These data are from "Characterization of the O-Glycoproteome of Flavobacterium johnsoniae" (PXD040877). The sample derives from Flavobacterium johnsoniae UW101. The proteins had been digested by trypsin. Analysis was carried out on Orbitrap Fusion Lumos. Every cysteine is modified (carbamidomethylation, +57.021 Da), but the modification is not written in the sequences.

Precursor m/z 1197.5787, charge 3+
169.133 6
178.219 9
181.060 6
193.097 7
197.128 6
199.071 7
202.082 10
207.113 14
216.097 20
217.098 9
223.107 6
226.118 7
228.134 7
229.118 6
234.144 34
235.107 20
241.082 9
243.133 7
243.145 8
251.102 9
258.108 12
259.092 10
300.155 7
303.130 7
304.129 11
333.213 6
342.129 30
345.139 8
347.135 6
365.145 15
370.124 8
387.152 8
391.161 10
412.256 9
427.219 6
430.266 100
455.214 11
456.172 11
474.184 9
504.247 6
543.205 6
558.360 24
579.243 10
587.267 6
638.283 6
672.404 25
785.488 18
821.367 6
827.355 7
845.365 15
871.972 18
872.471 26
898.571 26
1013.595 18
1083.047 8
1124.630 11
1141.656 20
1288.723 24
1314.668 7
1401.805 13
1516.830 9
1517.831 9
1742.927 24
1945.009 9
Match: FSSQEELNSYLEGYSNPEDLFQDLLNKPVSK
ID confidence: 99%
Mods: none
Matched intensity: 86%
Backbone bonds with an ion: 16 of 30
Protein: Peptidase S41, subfamily S41A unassigned peptidases (Fjoh_0093, A5FNT1)
Residues: 61-91
Measured neutral mass: 3589.714 Da
Residues whose order the peaks leave open: F1-S2, S3-E5, E6-L7, N8-N16, P17-E18, S30-K31
Marked peaks:
430.266	y4
234.144	y2
342.129	internal-PED
898.571	y8
872.471	y15^2 isotope
672.404	y6
558.360	y5
1288.723	y11
1742.927	y15
216.097	internal-SQ
1141.656	y10
235.107	b2
785.488	y7
871.972	y15^2
1013.595	y9
365.145	internal-NSY
207.113	a2
1401.805	y12
258.108	internal-QE
456.172	internal-NPED
455.214	internal-PEDL
304.129	b3-H2O
1124.630	y10-NH3
259.092	internal-EE
202.082	internal-NS
579.243	b5
391.161	internal-FQD
474.184	internal-SQEE
1517.831	y13 isotope
251.102	internal-SY
241.082	internal-EE-H2O
1516.830	y13
217.098	b2-H2O
412.256	y4-H2O
345.139	internal-SQE
243.145	internal-NK
387.152	internal-QEE
300.155	internal-LEG
243.133	internal-EL
303.130	internal-SSQ
228.134	internal-LN
169.133	internal-PV-CO
333.213	y3
197.128	internal-PV
821.367	b7
504.247	internal-DLFQ
347.135	internal-NSY-H2O
229.118	internal-DL
223.107	internal-SY-CO